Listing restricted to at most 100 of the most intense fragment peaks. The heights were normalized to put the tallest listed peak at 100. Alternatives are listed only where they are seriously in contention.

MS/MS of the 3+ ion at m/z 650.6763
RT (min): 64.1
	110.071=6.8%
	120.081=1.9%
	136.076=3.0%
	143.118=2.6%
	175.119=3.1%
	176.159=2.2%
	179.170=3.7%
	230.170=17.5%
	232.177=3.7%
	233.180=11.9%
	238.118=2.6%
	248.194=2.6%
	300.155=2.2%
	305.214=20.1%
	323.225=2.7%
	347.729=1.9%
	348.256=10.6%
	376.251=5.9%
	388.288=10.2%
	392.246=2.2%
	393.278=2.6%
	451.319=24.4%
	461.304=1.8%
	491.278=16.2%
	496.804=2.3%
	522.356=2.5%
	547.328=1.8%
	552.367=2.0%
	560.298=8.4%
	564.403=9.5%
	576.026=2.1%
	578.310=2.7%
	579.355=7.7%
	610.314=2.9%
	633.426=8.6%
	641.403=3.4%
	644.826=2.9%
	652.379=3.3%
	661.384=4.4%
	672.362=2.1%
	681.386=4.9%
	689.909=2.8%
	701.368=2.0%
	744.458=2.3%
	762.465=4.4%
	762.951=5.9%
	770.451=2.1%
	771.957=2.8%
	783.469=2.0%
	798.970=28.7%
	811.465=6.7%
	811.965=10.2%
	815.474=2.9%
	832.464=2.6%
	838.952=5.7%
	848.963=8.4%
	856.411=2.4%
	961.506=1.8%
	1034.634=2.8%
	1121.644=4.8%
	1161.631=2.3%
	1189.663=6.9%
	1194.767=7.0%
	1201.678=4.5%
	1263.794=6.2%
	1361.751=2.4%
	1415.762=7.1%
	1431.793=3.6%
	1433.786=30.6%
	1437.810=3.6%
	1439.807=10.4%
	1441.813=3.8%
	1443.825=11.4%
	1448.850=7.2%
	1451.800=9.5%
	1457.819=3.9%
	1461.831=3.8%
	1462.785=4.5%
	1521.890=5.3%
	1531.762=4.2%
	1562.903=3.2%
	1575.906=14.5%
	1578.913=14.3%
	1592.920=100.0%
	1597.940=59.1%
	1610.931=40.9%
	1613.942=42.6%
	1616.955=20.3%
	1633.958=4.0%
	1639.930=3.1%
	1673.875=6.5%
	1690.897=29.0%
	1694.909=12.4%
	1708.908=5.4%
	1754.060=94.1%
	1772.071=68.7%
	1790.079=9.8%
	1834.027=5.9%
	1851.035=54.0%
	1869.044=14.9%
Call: [TMTpro]-ADS[Phospho]K[TMTpro]ES[Phospho]LK[TMTpro]
Confidence: fairly confident, 90%
Modifications: a TMTpro tag on the N-terminus, phosphorylation on S3, a TMTpro tag on K4, phosphorylation on S6 and a TMTpro tag on K8
Formula: C60[13C]21H141N13[15N]6O30P2
Precursor error: -1.2 ppm
Intensity explained: 13%
Precursor neutral mass: 1949.007 Da
Interpreted peaks: y1 451.319, whole tag 305.214, b2 491.278, a1 348.256, y2 564.403, y3-H3PO4 633.426, b3-H3PO4 560.298, y5-H3PO4 1194.767, b1 376.251, y6-H3PO4²⁺ 681.386, b5-H3PO4 1121.644, y4-H3PO4 762.465, b5²⁺ 610.314, b6-H3PO4²⁺ 644.826, b4-H3PO4²⁺ 496.804, b7-H3PO4²⁺ 701.368

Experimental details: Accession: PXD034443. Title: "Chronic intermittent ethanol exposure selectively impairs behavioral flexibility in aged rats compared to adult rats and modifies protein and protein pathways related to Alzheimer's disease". The sample comes from Rattus norvegicus. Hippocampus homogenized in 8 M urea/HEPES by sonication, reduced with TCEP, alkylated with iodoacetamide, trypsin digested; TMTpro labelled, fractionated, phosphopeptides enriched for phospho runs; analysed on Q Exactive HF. Experimental condition: material: hippocampus; time: aged (70 weeks old at start); extract: phosphopeptide enrichment; tmt mix: ethanol gavage and water gavage rats; fraction: 5. The digest was prepared with trypsin. Recorded on Q Exactive HF.